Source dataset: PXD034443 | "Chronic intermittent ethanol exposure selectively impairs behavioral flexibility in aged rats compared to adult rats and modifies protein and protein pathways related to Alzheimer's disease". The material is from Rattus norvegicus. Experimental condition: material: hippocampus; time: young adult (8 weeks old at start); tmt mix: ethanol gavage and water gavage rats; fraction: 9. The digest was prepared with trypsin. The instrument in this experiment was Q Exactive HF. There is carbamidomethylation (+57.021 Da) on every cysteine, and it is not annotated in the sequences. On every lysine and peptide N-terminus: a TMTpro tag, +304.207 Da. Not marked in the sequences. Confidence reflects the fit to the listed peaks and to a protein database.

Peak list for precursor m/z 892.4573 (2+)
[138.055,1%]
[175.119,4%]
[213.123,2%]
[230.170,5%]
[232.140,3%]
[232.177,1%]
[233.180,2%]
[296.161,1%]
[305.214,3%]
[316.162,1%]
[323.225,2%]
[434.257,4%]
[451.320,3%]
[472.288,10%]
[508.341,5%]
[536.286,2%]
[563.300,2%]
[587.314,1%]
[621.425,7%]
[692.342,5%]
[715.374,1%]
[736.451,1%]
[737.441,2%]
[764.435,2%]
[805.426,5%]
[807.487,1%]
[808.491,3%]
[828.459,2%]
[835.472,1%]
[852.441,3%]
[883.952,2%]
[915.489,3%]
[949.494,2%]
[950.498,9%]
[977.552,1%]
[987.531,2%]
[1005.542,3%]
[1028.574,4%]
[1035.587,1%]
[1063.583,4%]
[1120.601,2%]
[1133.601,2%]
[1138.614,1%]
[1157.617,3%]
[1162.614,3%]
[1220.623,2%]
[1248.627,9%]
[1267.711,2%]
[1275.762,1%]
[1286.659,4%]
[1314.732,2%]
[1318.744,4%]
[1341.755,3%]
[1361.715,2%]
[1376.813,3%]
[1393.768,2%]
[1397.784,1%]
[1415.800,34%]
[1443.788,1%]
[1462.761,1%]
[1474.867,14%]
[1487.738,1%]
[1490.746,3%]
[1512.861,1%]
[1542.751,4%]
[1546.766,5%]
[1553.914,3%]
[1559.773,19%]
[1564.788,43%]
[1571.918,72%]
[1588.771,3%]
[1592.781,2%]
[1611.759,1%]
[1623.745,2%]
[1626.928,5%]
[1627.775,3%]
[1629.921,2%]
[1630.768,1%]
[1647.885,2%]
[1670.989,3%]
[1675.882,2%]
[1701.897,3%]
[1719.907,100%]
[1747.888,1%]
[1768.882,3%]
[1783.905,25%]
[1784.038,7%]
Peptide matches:
1) EEELSLQDITM[Oxidation]R, fairly confident
Modifications: oxidation on M11 | Chemical formula: C68[13C]7H127N17[15N]2O28S | Theoretical neutral mass: 1782.8994 Da | Precursor error: +0.4 ppm | Explained intensity: 19% | Cleavages seen: 10 of 11 | Neutral mass: 1782.900 Da | Stretches of unproven order: S5-L6
Ions assigned: 175.119 [y1]; 305.214 [tag ion]; 434.257 [b1]; 472.288 [y4-64]; 536.286 [y4]; 563.300 [b2]; 587.314 [y5-64]; 692.342 [b3]; 715.374 [y6-64]; 805.426 [b4]; 828.459 [y7-64]; 883.952 [precursor-17^2]; 915.489 [y8-64]; 977.552 [a6]; 987.531 [b6-18]; 1005.542 [b6]; 1028.574 [y9-64]; 1133.601 [b7]; 1157.617 [y10-64]; 1248.627 [b8]; 1286.659 [y11-64]; 1361.715 [b9]; 1462.761 [b10]; 1592.781 [b11-17]; 1783.905 [precursor]